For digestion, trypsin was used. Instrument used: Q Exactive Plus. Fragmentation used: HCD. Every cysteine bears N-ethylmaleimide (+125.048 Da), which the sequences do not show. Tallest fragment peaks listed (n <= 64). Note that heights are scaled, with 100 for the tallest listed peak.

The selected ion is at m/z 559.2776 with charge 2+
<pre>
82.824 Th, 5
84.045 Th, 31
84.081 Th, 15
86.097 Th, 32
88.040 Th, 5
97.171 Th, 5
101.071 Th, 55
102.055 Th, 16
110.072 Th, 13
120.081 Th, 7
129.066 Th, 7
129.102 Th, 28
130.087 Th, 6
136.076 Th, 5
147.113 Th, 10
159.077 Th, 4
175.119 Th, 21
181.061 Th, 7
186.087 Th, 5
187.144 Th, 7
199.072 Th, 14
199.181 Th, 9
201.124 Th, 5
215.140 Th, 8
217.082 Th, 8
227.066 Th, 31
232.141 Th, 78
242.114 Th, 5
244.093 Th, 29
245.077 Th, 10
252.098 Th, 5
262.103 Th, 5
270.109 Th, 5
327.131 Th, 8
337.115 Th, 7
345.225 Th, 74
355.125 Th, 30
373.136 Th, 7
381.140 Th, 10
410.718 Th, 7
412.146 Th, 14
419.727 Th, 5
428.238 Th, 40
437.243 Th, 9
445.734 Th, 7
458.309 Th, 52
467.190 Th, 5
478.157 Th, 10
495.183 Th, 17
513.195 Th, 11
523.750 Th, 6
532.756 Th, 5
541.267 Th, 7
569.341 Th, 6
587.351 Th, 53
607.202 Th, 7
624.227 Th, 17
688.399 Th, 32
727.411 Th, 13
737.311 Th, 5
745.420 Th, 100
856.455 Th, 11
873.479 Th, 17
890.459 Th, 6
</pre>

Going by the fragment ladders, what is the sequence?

Precursor record: m/z 559.2776 | charge 2+ | neutral mass 1116.541 Da.

From the C-terminus, the y series, with water plus one proton (19.018) as its origin:
y1 175.119: +156.101 = R
y2 232.141: +57.022 = G
y3 345.225: +113.084 = L/I
y4 458.309: +113.084 = L/I
y5 587.351: +129.042 = E
y6 688.399: +101.048 = T
y7 745.420: +57.021 = G
y8 873.479: +128.059 = Q
Delta mass, final y ion to intact peptide (MH+): 244.07 = possibly D + E, or M(+15.99) + P

b ions: N-terminus first, starting mass one proton (1.007):
b2 245.077: +244.070 = possibly D + E, or M(+15.99) + P
b3 373.136: +128.059 = Q

That gives <gap 244.070>QGTELLGR; these steps do not settle the rest. L stands for leucine or isoleucine, which have the same mass.

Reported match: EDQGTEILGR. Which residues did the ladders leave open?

244.070 = ED (calculated 244.070)
Total: 1116.541 Da calculated, 1116.541 Da from the precursor.

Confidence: confident, 99%
Peak labels: {"immonium E-H2O": 84.045, "immonium L/I": 86.097, "immonium D": 88.040, "immonium Q": 101.071, "a1": 102.055, "internal GT": 159.077, "y1": 175.119, "internal QG": 186.087, "a2": 217.082, "b2-H2O": 227.066, "y2": 232.141, "internal DQ": 244.093, "b2": 245.077, "y3": 345.225, "b3-H2O": 355.125, "b3": 373.136, "b4-H2O": 412.146, "y8-H2O++": 428.238, "y8++": 437.243, "y4": 458.309, "b5-H2O": 513.195, "y5-H2O": 569.341, "y5": 587.351, "y6": 688.399, "y7-H2O": 727.411, "y7": 745.420, "y8-NH3": 856.455, "y8": 873.479}